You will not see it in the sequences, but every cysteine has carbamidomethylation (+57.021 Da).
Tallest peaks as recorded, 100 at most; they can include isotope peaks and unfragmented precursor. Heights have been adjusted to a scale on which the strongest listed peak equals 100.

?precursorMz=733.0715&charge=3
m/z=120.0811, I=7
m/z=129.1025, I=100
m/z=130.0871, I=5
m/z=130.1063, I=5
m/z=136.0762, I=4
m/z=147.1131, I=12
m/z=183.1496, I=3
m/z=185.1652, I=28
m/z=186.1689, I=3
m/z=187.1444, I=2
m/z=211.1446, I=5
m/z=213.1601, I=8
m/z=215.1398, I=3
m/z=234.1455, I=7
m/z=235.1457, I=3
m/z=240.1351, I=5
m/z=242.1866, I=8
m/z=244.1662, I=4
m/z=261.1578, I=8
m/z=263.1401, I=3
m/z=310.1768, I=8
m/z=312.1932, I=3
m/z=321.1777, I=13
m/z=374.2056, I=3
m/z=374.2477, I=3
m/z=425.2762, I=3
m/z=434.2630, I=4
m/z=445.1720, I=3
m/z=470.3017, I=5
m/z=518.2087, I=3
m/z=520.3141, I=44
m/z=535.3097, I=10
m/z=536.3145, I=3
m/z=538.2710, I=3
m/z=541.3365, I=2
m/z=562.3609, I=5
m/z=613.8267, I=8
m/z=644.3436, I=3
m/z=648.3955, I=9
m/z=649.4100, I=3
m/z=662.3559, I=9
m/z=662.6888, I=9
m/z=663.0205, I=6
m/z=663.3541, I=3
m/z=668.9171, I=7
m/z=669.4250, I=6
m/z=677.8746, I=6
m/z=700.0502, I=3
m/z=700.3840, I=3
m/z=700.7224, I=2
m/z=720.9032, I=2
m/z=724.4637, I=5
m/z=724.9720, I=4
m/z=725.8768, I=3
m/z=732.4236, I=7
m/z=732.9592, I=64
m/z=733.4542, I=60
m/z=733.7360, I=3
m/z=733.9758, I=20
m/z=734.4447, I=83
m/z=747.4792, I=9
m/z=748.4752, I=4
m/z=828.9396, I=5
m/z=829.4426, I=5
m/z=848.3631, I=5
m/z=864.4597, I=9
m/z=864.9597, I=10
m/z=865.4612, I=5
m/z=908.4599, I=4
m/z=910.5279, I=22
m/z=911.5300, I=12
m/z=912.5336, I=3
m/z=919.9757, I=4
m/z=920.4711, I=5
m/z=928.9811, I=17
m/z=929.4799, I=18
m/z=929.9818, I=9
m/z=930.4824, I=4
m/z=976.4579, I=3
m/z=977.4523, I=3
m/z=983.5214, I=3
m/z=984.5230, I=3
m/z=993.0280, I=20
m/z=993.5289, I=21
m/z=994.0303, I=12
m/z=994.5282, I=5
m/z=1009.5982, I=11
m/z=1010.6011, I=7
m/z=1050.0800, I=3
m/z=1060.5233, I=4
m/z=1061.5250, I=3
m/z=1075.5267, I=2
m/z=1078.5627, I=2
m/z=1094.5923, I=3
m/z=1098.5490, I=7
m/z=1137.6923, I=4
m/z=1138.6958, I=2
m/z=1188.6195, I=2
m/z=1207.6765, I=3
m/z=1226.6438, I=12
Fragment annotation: 147.1131 -> y1, 234.1455 -> y2, 321.1777 -> y3, 434.2630 -> y4, 535.3097 -> y5, 648.3955 -> y6, 910.5279 -> y8, 1009.5982 -> y9, 1137.6923 -> y10, 720.9032 -> y13 2+, 828.9396 -> y15 2+, 864.4597 -> y16 2+, 928.9811 -> y17 2+, 993.0280 -> y18 2+, 662.3559 -> y18 3+, 700.0502 -> y19 3+, 213.1601 -> b2, 470.3017 -> b4, 541.3365 -> b5, 1060.5233 -> b10, 1188.6195 -> b11, 644.3436 -> b12 2+, 725.8768 -> b13 2+, 129.1025 -> y1-H2O, 130.0871 -> y1-NH3, 919.9757 -> y17-H2O 2+, 984.5230 -> y18-NH3 2+, 185.1652 -> a2, 136.0762 -> imm Y, 130.1063 -> y1-H2O isotope, 186.1689 -> a2 isotope, 536.3145 -> y5 isotope, 662.6888 -> y18 3+ isotope, 663.0205 -> y18 3+ 2nd isotope, 663.3541 -> y18 3+ 3rd isotope, 700.3840 -> y19 3+ isotope, 700.7224 -> y19 3+ 2nd isotope, 829.4426 -> y15 2+ isotope, 864.9597 -> y16 2+ isotope, 865.4612 -> y16 2+ 2nd isotope, 911.5300 -> y8 isotope, 912.5336 -> y8 2nd isotope, 920.4711 -> y17-H2O 2+ isotope, 929.4799 -> y17 2+ isotope, 929.9818 -> y17 2+ 2nd isotope, 930.4824 -> y17 2+ 3rd isotope, 993.5289 -> y18 2+ isotope, 994.0303 -> y18 2+ 2nd isotope, 994.5282 -> y18 2+ 3rd isotope, 1010.6011 -> y9 isotope, 1061.5250 -> b10 isotope, 1138.6958 -> y10 isotope
Peptide: VLKEASESSEKVYVITISSK
Match probability: 0.50
Lower-ranked matches: VLKEASESSEKVYVLTISSK, 0.50
Mass alone cannot separate the I and L versions.

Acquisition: The sample comes from Fervidobacterium pennivorans DSM 9078. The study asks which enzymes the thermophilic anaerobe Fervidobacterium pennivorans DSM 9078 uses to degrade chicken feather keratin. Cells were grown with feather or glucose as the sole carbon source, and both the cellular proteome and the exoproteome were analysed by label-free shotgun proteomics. Sample details: strain: DSM 9078; genome: CP003260. Proteins were cut into peptides with trypsin. Analysis was carried out on Orbitrap Exploris 480.